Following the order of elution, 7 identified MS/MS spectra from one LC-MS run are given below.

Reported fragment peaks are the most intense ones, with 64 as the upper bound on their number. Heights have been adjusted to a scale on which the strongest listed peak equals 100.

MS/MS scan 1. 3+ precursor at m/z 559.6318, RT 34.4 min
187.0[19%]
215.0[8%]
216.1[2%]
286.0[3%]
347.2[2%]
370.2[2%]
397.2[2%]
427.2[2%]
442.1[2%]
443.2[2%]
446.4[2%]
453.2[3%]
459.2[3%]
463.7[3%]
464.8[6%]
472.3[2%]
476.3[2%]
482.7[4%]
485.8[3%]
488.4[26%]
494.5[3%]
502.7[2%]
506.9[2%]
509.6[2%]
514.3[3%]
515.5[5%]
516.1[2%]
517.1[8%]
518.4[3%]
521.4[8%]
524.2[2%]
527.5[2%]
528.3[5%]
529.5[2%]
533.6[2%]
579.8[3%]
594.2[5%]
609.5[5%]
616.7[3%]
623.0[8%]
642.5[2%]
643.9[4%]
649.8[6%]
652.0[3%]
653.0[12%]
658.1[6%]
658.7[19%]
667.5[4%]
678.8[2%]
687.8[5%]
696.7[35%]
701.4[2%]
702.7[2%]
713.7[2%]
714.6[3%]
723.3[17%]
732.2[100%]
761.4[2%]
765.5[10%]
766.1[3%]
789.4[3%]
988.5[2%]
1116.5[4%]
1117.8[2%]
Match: DVASSKTAQSGKAVAKE, secure
Peaks accounted for:
y3 347.2
y8 789.4
y10 988.5
y12++ 609.5
y13++ 653.0
y14++ 696.7
y15++ 732.2
y16+++ 521.4
b2 215.0
b3 286.0
b15++ 701.4
b16++ 765.5
a2 187.0
b10++ or y15+++ 488.4
y15-H2O++ or y15-NH3++ 723.3

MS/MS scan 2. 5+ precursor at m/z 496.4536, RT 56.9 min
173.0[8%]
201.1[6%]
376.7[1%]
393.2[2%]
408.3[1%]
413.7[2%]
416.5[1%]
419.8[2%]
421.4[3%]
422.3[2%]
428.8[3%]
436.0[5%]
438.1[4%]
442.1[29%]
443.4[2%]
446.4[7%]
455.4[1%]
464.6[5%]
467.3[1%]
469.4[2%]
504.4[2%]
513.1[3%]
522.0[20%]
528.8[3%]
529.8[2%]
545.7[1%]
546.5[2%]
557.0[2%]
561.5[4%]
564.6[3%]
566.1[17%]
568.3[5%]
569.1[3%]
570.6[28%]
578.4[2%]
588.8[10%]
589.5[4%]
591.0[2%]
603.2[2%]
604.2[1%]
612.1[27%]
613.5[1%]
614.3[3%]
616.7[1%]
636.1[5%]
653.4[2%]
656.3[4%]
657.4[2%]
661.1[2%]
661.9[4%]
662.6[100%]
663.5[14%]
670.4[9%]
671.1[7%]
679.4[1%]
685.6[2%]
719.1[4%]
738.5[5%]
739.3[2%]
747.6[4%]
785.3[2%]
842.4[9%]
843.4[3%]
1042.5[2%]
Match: TVAKVNAGDEGITSEDMKKKIDE, secure
Peaks accounted for:
y4 504.4
y7++ 446.4
y9++ 568.3
y10++ 612.1
y11++ 662.6
y11+++ 442.1
y12++ 719.1
y13++ 747.6
b2 201.1
b9++ 428.8
b11++ 522.0
y5-H2O 614.3
a2 173.0

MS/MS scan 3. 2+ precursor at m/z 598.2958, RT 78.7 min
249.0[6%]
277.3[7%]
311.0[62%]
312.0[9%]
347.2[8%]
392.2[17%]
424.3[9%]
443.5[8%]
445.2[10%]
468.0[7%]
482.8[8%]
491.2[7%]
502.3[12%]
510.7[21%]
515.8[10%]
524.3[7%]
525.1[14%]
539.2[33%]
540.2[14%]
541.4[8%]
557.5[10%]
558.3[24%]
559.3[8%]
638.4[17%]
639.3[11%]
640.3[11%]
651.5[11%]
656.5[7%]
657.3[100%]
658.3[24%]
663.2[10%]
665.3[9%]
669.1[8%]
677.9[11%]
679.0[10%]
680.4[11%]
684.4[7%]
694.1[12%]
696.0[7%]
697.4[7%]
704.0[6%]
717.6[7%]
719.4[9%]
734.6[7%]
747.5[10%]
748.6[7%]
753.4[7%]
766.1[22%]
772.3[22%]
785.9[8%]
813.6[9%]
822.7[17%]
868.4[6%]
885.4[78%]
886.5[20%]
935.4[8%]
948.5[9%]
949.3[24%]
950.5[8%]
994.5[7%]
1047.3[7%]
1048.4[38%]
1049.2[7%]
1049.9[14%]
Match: SNKDLVDLYE, secure
Peaks accounted for:
y2 311.0
y4 539.2
y5 638.4
y8 994.5
b4 445.2
b5 558.3
b6 657.3
b7 772.3
b8 885.4
b9 1048.4
b6-NH3 640.3
b8-NH3 868.4
y4 M+1 540.2
b5 M+1 559.3
b6 M+1 658.3
b8 M+1 886.5

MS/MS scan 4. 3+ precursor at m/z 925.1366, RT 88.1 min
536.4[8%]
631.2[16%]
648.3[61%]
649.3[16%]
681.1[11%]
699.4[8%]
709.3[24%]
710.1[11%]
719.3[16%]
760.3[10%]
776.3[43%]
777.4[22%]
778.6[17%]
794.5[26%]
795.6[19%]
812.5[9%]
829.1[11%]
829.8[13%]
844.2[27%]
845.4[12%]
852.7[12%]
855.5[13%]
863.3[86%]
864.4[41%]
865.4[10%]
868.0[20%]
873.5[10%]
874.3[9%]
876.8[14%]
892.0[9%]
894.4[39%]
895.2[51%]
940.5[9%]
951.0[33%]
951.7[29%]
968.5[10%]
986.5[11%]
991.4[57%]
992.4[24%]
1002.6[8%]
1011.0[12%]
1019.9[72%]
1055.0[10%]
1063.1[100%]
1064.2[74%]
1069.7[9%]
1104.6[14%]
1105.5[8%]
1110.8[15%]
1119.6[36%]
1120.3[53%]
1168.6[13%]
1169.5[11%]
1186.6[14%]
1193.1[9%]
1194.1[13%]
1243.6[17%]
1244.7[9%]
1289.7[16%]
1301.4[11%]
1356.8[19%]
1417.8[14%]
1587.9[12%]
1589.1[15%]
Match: TADTFISHLTVGIGAGQLKSGAPC(cam)RSE, secure
Peaks accounted for:
y5 648.3
y6 719.3
y7 776.3
y8 863.3
y9 991.4
y10 1104.6
y12 1289.7
y13++ 681.1
y14 1417.8
y16 1587.9
y16++ 794.5
y17++ 844.2
y18++ 894.4
y19++ 951.0
y20++ 1019.9
y21++ 1063.1
y22++ 1119.6
y23++ 1193.1
y25++ 1301.4
y25+++ 868.0
b5 536.4
b8 873.5
b9 986.5
b11 1186.6
b13 1356.8
b18++ 892.0
b8-H2O 855.5
b9-H2O 968.5
b11-H2O 1168.6
y5-NH3 or b6-H2O 631.2
y14++ or y21+++ 709.3
b12 or y24++ 1243.6
y7 M+1 777.4
y8 M+1 864.4
y9 M+1 992.4
y10 M+1 1105.5
b11-H2O M+1 1169.5
y16 M+1 1589.1

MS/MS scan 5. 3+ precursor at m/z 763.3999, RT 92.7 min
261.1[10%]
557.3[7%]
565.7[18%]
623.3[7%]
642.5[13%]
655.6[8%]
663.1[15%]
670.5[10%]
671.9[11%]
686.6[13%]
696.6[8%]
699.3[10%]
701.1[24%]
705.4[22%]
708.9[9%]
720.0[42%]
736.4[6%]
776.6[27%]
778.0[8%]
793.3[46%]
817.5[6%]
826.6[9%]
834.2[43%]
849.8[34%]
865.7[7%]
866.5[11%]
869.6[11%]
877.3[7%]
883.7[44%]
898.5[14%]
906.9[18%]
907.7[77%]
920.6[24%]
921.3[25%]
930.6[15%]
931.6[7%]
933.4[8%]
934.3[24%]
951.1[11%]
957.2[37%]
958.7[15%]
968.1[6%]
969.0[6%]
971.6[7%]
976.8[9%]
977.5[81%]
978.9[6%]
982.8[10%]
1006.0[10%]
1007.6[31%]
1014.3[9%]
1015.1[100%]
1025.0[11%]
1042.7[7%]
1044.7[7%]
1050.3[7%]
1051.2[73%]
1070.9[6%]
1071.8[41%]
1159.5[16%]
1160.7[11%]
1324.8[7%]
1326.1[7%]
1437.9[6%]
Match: GMSTVDLPKDDAKLKEWIIE, secure
Peaks accounted for:
y2 261.1
y6 817.5
y7 930.6
y9++ 565.7
y10++ 623.3
y13++ 793.3
y14++ 849.8
y15++ 906.9
y18+++ 701.1
b10 1044.7
b11 1159.5
b14++ 736.4
b19++ 1070.9
y7 M+1 931.6
b11 M+1 1160.7

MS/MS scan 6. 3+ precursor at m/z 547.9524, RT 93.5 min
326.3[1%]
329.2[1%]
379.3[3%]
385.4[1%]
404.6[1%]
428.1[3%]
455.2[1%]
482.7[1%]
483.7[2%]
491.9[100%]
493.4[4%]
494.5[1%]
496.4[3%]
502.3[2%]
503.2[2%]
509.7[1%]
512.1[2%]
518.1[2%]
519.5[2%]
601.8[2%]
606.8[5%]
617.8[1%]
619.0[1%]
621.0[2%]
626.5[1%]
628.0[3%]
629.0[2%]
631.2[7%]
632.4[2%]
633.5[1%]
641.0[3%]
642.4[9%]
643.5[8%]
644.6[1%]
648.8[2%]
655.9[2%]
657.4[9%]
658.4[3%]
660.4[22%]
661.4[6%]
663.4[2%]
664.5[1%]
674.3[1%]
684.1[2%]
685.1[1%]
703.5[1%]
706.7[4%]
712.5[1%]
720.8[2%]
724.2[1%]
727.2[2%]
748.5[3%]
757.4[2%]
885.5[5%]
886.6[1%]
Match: FQLTGIPPMPRGQAE, secure
Peaks accounted for:
y6 657.4
y8 885.5
y9++ 491.9
b6 660.4
b7++ 379.3
b8++ 428.1
b9++ 493.4
b6-H2O 642.4
y6 M+1 658.4
b6 M+1 661.4
y8 M+1 886.6

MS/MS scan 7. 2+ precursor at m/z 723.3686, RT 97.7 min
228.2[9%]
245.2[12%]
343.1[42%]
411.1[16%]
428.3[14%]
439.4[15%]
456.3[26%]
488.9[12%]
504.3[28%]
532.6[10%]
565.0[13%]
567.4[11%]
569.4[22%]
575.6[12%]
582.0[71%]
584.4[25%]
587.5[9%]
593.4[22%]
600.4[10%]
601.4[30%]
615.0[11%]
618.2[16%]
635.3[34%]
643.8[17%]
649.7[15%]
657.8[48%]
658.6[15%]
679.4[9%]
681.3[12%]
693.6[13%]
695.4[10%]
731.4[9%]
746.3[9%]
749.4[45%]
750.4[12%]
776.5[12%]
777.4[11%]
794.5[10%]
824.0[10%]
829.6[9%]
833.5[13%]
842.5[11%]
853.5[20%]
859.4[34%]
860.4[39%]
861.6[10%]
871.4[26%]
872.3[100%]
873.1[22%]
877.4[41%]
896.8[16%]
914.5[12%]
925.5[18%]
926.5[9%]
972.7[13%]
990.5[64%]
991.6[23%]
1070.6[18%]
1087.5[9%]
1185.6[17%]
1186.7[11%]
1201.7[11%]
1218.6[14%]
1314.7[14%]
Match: INDILQNMKDEI, secure
Peaks accounted for:
y4 504.3
y5 635.3
y6 749.4
y7 877.4
y7++ 439.4
y8 990.5
y10 1218.6
b2 228.2
b3 343.1
b4 456.3
b5 569.4
b9 1070.6
b10 1185.6
b11 1314.7
y6-H2O 731.4
b6-H2O 679.4
b7-NH3 794.5
b8-NH3 925.5
a4 428.3
a8 914.5
b11++ or y11-H2O++ 657.8
y6 M+1 750.4
b8-NH3 M+1 926.5
y8 M+1 991.6
b10 M+1 1186.7

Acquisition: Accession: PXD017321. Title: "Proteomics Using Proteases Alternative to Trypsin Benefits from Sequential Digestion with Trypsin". Taxonomy: Schizosaccharomyces pombe OY26. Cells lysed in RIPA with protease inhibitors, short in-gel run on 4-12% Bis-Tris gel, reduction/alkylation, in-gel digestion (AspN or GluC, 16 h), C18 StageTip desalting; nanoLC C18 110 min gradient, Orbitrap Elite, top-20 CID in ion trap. Sample details: strain: oy26; material: whole cell lysate; extract: in-gel digest with GluC. The protein sample was treated with Glu-C for digestion. These are CID spectra acquired on LTQ Orbitrap Elite. MS2 resolution: low (0.5 m/z tolerance).